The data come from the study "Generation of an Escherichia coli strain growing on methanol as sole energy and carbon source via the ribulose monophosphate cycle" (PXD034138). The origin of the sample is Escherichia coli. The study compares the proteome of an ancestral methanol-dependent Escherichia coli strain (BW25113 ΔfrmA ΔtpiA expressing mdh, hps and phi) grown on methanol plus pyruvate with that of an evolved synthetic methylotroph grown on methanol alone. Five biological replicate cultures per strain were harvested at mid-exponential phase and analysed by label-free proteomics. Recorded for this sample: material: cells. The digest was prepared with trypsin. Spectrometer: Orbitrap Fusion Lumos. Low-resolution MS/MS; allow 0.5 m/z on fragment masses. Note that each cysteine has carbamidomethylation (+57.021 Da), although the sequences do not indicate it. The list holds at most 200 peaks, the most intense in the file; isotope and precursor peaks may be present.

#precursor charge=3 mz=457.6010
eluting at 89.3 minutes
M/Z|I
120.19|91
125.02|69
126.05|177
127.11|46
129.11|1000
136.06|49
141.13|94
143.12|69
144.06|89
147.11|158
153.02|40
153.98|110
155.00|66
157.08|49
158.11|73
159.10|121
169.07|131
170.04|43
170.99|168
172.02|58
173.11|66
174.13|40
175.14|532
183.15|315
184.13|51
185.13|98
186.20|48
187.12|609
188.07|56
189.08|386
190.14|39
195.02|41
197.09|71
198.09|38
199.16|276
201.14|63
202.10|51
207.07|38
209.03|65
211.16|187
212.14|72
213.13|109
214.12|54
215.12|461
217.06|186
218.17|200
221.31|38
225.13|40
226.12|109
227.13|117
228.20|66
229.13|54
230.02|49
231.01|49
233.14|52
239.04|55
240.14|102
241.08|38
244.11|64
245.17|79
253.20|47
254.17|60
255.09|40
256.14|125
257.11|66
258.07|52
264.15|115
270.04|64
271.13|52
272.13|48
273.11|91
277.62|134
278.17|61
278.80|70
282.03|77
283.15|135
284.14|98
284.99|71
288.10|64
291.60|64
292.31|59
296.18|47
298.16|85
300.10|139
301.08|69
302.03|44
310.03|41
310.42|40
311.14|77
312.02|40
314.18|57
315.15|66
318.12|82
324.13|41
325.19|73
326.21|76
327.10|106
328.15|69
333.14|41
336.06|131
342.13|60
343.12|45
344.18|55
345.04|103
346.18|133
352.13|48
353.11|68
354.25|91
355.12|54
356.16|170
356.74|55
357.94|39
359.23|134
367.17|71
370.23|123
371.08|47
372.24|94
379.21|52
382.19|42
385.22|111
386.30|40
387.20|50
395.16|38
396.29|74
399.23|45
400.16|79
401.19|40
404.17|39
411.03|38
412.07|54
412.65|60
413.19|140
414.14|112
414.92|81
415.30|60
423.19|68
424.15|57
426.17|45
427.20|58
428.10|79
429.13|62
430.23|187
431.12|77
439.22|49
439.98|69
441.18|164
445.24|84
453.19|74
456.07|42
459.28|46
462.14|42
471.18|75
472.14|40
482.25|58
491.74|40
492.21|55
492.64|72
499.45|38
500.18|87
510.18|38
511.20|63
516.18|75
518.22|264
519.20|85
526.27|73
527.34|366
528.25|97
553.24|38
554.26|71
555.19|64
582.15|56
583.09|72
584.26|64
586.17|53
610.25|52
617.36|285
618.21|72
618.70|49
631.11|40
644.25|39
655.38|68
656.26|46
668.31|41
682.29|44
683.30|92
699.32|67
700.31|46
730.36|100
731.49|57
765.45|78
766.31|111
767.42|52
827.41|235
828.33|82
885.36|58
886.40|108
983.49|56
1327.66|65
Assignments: 147.11: y1 +K | 218.17: y2 +A | 346.18: y3 +K | 518.22: y5 +GD | 617.36: y6 +V | 730.36: y7 +L | 827.41: y8 +P | 527.34: y10^2 +LL | 217.06: b2 +SE | 318.12: b3 +T | 129.11: y1-H2O | 300.10: b3-H2O | 413.19: b4-H2O | 189.08: a2 | 519.20: y5 M+1 | 618.21: y6 M+1 | 731.49: y7 M+1 | 828.33: y8 M+1
Peptide candidates:
  SETLLPLVGDKAK	99%
Molecular formula: C61H107N15O20 | Share of listed intensity explained: 22% | Bonds covered: 9 of 12 | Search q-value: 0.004 | From protein: Sulfite reductase [NADPH] flavoprotein alpha-component (cysJ, Q8X7U1) | Location: 338-350 | Species: Escherichia coli | Neutral mass: 1369.781 Da | Order not shown by the fragments: S1-E2, G9-D10